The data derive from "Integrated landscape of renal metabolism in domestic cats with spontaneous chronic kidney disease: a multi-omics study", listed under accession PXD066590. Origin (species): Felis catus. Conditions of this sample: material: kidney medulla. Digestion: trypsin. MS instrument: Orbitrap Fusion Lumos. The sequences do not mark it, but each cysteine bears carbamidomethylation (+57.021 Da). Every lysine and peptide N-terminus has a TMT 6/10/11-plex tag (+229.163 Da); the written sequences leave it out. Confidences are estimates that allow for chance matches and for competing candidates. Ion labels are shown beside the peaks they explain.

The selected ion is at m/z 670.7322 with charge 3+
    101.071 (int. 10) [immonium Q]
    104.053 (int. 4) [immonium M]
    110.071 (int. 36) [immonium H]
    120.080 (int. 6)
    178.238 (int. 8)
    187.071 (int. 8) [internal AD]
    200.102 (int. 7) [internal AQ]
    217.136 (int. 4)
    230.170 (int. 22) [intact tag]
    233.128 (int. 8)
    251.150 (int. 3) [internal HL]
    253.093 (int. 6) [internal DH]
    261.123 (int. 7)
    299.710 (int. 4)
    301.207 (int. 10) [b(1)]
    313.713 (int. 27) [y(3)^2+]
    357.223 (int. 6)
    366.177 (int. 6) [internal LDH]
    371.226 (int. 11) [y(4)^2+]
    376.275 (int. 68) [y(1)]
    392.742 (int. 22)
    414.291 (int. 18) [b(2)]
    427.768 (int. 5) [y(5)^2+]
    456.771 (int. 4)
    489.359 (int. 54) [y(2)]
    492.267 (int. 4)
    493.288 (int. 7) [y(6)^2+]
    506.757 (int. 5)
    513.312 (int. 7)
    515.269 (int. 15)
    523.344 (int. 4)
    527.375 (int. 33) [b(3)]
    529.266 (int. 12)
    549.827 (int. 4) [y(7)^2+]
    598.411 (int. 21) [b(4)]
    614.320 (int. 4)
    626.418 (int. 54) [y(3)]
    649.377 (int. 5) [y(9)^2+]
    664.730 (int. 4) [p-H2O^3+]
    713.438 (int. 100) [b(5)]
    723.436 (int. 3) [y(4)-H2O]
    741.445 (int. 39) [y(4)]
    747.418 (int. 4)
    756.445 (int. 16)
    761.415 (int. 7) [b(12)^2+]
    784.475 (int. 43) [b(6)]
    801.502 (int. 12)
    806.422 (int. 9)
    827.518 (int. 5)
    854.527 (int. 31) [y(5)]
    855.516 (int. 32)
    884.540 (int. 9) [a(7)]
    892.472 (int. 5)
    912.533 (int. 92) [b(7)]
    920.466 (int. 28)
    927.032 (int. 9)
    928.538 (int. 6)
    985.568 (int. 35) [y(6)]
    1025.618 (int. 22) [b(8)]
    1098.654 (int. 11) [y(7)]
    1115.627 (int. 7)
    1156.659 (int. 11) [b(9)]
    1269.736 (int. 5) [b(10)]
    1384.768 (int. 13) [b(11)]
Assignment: ALLADAQIMLDHLK
Match confidence: almost certain, 99%
Not ruled out: none found
Elemental formula: C85[13C]8H158N20[15N]2O24S
Theoretical neutral mass: 2009.1749 Da
Mass error: -0.1 ppm
Intensity explained: 77%
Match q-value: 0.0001
Protein's organism: Felis catus
Neutral mass: 2009.175 Da
Residues whose order the peaks leave open: none